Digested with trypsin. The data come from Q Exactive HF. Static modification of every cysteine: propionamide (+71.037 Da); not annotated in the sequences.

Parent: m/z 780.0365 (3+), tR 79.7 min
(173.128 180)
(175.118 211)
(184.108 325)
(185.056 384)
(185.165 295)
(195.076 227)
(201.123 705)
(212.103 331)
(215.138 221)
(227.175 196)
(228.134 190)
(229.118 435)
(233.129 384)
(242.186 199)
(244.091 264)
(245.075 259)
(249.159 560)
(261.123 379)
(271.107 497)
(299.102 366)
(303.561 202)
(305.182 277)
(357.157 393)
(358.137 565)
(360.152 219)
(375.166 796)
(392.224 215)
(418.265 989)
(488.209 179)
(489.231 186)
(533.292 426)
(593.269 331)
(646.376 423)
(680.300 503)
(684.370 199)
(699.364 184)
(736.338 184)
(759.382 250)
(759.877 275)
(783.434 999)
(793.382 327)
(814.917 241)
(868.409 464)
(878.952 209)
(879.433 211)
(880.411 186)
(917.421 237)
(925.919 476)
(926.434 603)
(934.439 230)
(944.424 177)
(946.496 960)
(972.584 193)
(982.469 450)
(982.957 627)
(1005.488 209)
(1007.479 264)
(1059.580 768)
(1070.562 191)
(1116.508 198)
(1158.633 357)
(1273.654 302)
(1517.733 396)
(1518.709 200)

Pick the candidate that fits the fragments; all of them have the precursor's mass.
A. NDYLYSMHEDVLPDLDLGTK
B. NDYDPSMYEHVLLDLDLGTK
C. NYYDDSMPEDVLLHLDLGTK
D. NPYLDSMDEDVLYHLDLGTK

D, sequence NPYLDSMDEDVLYHLDLGTK.

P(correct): 99%
Ions assigned: 184.108 a2; 195.076 b2-NH3; 201.123 y4-NH3²⁺; 212.103 b2; 229.118 int(LD); 233.129 int(PY-CO); 245.075 int(DE); 261.123 int(PY); 305.182 y3; 357.157 b3-H2O; 358.137 b3-NH3; 375.166 b3; 392.224 y7²⁺; 418.265 y4; 489.231 int(PYLD); 533.292 y5; 646.376 y6; 759.382 y13²⁺; 783.434 y7; 868.409 y15²⁺; 917.421 y16-NH3²⁺; 925.919 y16²⁺; 946.496 y8; 982.469 y17²⁺; 1059.580 y9; 1158.633 y10; 1273.654 y11; 1517.733 y13